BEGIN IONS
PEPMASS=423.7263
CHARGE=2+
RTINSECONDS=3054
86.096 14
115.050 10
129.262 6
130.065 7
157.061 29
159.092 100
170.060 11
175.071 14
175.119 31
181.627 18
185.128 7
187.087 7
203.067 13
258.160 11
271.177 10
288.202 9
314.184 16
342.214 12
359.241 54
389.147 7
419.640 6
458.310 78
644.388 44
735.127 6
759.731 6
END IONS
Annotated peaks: {"175.119": "y1", "288.202": "y2", "359.241": "y3", "458.310": "y4", "644.388": "y5", "203.067": "b2", "389.147": "b3", "271.177": "y2-17", "342.214": "y3-17", "314.184": "y5-17(2+)", "175.071": "a2", "185.128": "int AI", "86.096": "imm L/I", "159.092": "imm W"}
Rank 1: SDWVAIR (confidence 99%)
Elemental formula: C38H59N11O11 | Share of listed intensity explained: 78% | Measured neutral mass: 845.438 Da

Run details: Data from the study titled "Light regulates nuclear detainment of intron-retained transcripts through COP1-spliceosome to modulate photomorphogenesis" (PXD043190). The sample material stems from Arabidopsis thaliana. The sample: genotype: DCS3 overexpression (HA tag); treatment: immunoprecipitation bait DCS3 (HA tag). Digestion enzyme: trypsin. MS/MS on Orbitrap Fusion, fragmentation by HCD.